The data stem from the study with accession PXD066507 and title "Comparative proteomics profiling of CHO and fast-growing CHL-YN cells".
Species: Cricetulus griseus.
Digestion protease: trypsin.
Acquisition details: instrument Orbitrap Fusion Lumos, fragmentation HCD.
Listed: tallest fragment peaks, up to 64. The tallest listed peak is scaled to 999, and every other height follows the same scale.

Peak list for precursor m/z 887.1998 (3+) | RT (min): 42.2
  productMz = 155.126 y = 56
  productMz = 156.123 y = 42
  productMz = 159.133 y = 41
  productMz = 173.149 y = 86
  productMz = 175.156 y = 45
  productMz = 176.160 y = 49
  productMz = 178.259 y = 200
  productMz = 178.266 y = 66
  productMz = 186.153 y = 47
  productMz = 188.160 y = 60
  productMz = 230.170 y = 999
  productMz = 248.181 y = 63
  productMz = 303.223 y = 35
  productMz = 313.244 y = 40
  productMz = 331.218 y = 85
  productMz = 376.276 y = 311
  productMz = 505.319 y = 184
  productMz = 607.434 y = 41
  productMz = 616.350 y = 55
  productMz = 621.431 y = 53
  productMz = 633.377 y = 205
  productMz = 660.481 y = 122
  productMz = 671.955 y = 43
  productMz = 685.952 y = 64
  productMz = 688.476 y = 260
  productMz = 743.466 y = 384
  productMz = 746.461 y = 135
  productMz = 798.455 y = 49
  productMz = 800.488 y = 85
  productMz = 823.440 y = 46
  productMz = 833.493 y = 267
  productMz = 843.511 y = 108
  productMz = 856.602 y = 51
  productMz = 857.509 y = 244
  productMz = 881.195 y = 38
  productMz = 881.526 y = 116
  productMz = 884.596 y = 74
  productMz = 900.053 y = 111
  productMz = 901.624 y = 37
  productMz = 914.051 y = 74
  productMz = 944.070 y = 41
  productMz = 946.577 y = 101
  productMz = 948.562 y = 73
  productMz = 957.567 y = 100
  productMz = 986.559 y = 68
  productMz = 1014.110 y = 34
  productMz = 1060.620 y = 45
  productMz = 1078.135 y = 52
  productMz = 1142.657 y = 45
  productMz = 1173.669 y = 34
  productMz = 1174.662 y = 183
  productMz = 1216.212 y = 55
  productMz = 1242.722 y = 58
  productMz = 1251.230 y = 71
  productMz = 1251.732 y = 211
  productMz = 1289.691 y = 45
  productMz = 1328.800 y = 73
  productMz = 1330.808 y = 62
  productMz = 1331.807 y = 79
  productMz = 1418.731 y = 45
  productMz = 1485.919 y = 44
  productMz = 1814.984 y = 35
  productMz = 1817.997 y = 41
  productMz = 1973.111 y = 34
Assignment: [+229.1629]-TK[+229.1629]PVK[+229.1629]EDNNLSLQEK[+229.1629]
Match confidence: 99%
Modified residues: a TMT 6/10/11-plex tag on the N-terminus, a TMT 6/10/11-plex tag on K2, a TMT 6/10/11-plex tag on K5 and a TMT 6/10/11-plex tag on K15 | Molecular formula: C106[13C]16H207N25[15N]4O35 | Theoretical neutral mass: 2658.5728 Da | Intensity explained: 71% | Neutral mass: 2658.578 Da | Stretches of unproven order: P3-V4
Fragment annotation:
| m/z | ion |
|---|---|
| 376.276 | y1 |
| 505.319 | y2 |
| 633.377 | y3 |
| 746.461 | y4 |
| 833.493 | y5 |
| 946.577 | y6 |
| 1060.620 | y7 |
| 1174.662 | y8 |
| 1289.691 | y9 |
| 1418.731 | y10 |
| 986.559 | y13²⁺ |
| 331.218 | b1 |
| 688.476 | b2 |
| 884.596 | b4 |
| 621.431 | b5²⁺ |
| 685.952 | b6²⁺ |
| 1485.919 | b7 |
| 743.466 | b7²⁺ |
| 800.488 | b8²⁺ |
| 857.509 | b9²⁺ |
| 914.051 | b10²⁺ |
| 957.567 | b11²⁺ |
| 1014.110 | b12²⁺ |
| 1078.135 | b13²⁺ |
| 1142.657 | b14²⁺ |
| 616.350 | y3-NH3 |
| 948.562 | b11-H2O²⁺ |
| 303.223 | a1 |
| 660.481 | a2 |
| 856.602 | a4 |
| 881.195 | precursor-H2O³⁺ |
| 881.526 | precursor-NH3³⁺ |
| 798.455 | PVK[+229.1629]ED internal |
| 230.170 | intact tag |